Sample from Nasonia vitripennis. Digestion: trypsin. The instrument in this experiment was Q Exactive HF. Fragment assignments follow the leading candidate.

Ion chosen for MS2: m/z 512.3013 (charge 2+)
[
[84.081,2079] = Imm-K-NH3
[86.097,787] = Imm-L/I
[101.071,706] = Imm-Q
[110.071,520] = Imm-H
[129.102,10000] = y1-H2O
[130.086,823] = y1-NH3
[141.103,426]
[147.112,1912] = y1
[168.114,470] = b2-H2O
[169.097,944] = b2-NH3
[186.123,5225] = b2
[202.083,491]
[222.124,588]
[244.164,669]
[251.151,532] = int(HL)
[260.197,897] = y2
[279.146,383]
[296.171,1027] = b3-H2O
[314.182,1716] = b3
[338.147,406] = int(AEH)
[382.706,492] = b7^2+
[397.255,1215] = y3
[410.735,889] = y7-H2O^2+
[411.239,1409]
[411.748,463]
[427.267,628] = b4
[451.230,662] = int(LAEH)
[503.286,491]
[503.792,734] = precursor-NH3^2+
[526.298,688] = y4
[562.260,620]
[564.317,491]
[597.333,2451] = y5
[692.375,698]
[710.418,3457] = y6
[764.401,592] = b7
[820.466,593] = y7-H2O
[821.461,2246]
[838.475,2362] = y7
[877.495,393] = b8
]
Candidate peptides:
1) GKQLAEHLK (99%)
Calculated mass: 1022.5873 Da | Mass error: +0.7 ppm | Share of listed intensity explained: 83% | Backbone bonds with an ion: 7 of 8 | Measured neutral mass: 1022.588 Da | Stretches of unproven order: G1-K2